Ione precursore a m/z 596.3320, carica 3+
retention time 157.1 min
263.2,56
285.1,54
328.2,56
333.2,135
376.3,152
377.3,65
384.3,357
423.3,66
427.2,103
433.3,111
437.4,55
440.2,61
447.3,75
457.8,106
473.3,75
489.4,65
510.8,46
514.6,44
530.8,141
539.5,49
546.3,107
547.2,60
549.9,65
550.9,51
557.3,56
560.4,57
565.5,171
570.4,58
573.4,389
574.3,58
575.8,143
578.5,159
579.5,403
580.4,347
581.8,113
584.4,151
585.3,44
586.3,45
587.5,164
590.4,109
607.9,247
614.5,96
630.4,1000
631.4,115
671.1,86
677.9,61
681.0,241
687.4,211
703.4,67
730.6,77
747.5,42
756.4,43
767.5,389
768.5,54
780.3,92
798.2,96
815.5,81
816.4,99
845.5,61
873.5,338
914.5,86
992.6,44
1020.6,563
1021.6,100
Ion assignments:
* 573.4 = y5
* 767.5 = y7
* 384.3 = y7++
* 914.5 = y8
* 457.8 = y8++
* 687.4 = b5
* 873.5 = b6
* 1020.6 = b7
* 510.8 = b7++
* 607.9 = b9++
* 756.4 = b12++
* 747.5 = b12-H2O++
* 845.5 = a6
* 579.5 = y10++ or b8++
* 630.4 = y6 or b4
* 590.4 = p-H2O+++
* 574.3 = y5 isotope
* 768.5 = y7 isotope
* 1021.6 = b7 isotope
Best candidate: (tmt)-LSISGWFHGPSLTR
Assignment confidence: 0.99
Theoretical neutral mass: 1785.9729 Da; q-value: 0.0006; From protein: Prolyl 3-hydroxylase OGFOD1 (OGFOD1, Q8N543)

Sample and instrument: Sampled organism(s): Homo sapiens. Conditions of this sample: run type: fraction series; strain: Jurkat; material: cells; health: T-cell acute lymphoblastic leukemia cell line; time: 4 hours; tmt channels: vehicle (DMSO) x3, ALV1 1 µM, ALV2 1 µM; fraction: 8. Protease used: trypsin. The fragmentation method was CID, and the measurements were made on Orbitrap Fusion Lumos. Fragment m/z values are accurate only to about 0.5.